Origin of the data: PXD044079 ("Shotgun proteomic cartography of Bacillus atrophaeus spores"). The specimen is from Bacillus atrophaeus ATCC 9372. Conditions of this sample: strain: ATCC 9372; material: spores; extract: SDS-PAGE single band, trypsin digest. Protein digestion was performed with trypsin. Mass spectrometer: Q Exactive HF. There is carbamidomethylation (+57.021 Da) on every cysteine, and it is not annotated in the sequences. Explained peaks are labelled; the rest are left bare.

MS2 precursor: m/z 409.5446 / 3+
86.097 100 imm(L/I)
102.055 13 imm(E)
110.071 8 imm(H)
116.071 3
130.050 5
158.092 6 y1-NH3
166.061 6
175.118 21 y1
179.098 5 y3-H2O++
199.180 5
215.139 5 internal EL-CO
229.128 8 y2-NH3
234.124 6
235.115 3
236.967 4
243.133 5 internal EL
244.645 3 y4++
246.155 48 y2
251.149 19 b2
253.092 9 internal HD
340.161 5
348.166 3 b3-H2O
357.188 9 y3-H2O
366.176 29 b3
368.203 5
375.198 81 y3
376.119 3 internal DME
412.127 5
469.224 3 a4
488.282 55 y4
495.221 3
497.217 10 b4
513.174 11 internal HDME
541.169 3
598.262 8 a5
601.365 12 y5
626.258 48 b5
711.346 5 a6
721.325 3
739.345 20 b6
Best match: IHDMELLEAR
Match confidence: secure
Elemental formula: C52H87N15O17S
Calculated mass: 1225.6125 Da
Precursor error: -0.4 ppm
Backbone bonds with an ion: 8 of 9
Protein: Asparagine--tRNA ligase (asnC, A0ABN3Z9H5)
Position in protein: 361-370
Precursor neutral mass: 1225.612 Da
Residues whose order the peaks leave open: I1-H2